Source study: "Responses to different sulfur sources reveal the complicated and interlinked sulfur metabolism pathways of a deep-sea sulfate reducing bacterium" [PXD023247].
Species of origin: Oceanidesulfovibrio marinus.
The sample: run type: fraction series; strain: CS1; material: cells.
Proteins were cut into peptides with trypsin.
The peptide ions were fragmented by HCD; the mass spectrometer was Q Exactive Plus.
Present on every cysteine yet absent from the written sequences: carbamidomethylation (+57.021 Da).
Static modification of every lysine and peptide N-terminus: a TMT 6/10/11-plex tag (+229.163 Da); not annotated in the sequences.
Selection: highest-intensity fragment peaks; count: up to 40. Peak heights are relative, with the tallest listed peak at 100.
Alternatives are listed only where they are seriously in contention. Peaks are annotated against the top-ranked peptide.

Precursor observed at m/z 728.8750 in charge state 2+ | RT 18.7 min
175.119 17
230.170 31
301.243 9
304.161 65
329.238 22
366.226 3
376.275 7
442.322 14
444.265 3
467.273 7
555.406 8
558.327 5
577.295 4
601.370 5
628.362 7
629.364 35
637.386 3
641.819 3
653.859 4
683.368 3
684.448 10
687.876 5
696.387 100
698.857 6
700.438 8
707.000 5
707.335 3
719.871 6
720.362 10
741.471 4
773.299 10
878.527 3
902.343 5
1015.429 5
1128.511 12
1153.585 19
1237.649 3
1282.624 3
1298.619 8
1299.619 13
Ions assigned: 304.161 = y2, 230.170 = tag ion, 329.238 = b1, 1153.585 = b8, 175.119 = y1, 442.322 = b2, 1128.511 = y9, 684.448 = b4, 720.362 = precursor-NH3^2, 773.299 = y6, 301.243 = a1, 555.406 = b3, 719.871 = precursor-H2O^2, 902.343 = y7, 1015.429 = y8, 577.295 = b8^2, 741.471 = b5, 1282.624 = b9, 641.819 = b9^2, 878.527 = b6
Best candidate: VLIEGHCDER
Confidence: 99%
Precursor error: +0.8 ppm
Bonds covered: 8 of 9
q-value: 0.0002
Source protein: Peptidoglycan-associated lipoprotein (pal, A0A6P1ZKM3)
Observed mass: 1455.735 Da
Residues whose order the peaks leave open: C7-D8